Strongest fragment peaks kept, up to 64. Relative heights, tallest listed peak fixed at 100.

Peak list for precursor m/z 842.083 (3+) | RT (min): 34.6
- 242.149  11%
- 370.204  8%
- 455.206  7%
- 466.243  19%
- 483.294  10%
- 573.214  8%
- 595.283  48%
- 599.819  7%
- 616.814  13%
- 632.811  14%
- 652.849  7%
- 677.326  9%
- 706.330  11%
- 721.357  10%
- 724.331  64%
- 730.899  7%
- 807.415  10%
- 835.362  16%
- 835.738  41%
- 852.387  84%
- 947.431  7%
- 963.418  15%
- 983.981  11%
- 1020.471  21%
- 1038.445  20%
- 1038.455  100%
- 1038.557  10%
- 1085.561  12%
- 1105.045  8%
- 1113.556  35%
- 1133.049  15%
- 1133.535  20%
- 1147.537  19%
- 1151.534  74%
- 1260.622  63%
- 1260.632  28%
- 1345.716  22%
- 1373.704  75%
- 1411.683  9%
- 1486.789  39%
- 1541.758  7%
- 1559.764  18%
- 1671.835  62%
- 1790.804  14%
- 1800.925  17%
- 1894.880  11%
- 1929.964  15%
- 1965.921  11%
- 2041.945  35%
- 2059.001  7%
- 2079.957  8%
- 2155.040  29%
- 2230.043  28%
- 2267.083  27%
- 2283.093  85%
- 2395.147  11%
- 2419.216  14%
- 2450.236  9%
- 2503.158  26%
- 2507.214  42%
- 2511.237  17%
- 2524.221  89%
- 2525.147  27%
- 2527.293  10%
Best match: LQQLFNHTMFILE[Carbamidomethyl]QEEYQR - fair, 75%
Matched peaks: 242.149 b2; 370.204 b3; 466.243 y3; 483.294 b4; 573.214 int. E[Carbamidomethyl]QEE; 595.283 y4; 632.811 y9^2+; 724.331 y5; 835.362 y6-NH3; 852.387 y6; 1038.445 y7; 1085.561 a9; 1113.556 b9; 1133.049 y17-H2O^2+; 1133.535 y8-H2O; 1151.534 y8; 1260.622 b10; 1345.716 a11; 1373.704 b11; 1411.683 y10; 1486.789 b12; 1800.925 b14; 1894.880 y14; 1929.964 b15; 2041.945 y15; 2059.001 b16; 2155.040 y16; 2283.093 y17; 2524.221 precursor

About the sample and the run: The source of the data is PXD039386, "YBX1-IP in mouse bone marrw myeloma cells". Origin (species): Mus musculus. Sample conditions: material: bone marrow myeloma cells; treatment: immunoprecipitation with anti-YBX1 antibody; extract: YBX1 immunoprecipitate, in-gel trypsin digest. enzyme=trypsin. Instrument used: Q Exactive HF. Fragmentation used: CID.